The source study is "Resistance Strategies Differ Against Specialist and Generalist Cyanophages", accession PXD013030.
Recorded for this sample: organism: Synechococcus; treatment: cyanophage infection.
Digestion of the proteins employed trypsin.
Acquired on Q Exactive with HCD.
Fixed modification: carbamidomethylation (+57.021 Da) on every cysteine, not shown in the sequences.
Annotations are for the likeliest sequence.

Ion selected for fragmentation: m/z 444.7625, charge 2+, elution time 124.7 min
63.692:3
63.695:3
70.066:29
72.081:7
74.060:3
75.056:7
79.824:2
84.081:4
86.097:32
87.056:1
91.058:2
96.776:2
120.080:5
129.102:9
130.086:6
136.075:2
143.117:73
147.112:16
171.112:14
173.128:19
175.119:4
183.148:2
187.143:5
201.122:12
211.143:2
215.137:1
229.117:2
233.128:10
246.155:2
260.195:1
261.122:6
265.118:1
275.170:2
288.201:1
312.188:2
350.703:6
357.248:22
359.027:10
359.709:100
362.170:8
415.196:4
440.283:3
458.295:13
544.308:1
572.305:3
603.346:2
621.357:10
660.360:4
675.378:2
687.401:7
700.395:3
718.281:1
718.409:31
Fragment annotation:
147.112,y1
260.195,y2
357.248,y3
458.295,y4
621.357,y5
718.409,y6
359.709,y6^2
171.112,b2
129.102,y1-H2O
130.086,y1-NH3
440.283,y4-H2O
603.346,y5-H2O
700.395,y6-H2O
350.703,y6-H2O^2
143.117,a2
183.148,internal IP-CO
211.143,internal IP
233.128,internal PY-CO
261.122,internal PY
265.118,internal YT
312.188,internal TPI
362.170,internal PYT
572.305,internal PYTPI
70.066,P immonium
74.060,T immonium
84.081,K-NH3 immonium
86.097,L/I immonium
136.075,Y immonium
Best candidate: GIPYTPIK - 0.99
PTMs: none
Monoisotopic mass: 887.5117 Da
Precursor mass error: -1.4 ppm
Bonds covered: 6 of 7
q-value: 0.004
Measured neutral mass: 887.510 Da
Stretches of unproven order: G1-I2